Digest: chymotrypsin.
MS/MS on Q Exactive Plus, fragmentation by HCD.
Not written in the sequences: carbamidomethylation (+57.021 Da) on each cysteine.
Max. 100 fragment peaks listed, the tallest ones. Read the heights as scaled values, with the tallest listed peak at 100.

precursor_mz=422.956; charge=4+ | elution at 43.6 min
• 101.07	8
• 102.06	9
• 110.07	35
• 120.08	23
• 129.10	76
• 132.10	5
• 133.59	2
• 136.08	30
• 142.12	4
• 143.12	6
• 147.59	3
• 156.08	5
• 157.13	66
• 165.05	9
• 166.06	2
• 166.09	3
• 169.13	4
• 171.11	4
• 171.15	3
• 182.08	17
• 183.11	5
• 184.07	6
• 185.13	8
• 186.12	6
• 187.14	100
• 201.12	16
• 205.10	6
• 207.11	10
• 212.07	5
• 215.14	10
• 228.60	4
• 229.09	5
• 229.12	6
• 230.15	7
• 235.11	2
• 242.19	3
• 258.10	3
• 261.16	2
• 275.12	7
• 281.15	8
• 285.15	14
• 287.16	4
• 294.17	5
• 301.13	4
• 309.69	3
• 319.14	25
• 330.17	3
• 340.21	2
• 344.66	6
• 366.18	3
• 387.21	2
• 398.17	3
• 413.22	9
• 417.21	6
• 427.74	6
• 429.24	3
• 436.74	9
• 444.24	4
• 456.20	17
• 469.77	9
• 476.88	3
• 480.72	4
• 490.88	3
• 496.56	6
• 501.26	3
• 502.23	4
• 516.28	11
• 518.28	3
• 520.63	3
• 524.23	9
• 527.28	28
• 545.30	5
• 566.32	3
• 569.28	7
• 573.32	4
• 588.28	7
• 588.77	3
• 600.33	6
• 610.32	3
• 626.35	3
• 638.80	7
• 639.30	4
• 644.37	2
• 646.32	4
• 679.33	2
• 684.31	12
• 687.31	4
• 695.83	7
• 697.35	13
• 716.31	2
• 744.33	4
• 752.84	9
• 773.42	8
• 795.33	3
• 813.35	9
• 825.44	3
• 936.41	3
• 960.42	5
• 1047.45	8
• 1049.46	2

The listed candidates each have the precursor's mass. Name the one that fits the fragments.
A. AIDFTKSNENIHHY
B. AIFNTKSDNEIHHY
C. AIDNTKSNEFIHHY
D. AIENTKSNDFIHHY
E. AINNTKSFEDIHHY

Best fit: E
Compare the matched b and y ions: 9 for A, 9 for B, 9 for C, 9 for D and 18 for E.

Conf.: secure, 99%
Peaks accounted for: immonium E 102.06, immonium H 110.07, immonium F 120.08, immonium Y 136.08, a2 157.13, y1 182.08, b2 185.13, y3++ 228.60, y4++ 285.15, y2-H2O 301.13, y2 319.14, internal-DIH 366.18, y6-H2O++ 398.17, y3 456.20, y7++ 480.72, y12+++ 502.23, y8++ 524.23, y4 569.28, y9++ 588.28, y10++ 638.80, y5 684.31, y11-NH3++ 687.31, y11++ 695.83, y12-NH3++ 744.33, y12++ 752.84, y6-H2O 795.33, y6 813.35, y7 960.42, y8 1047.45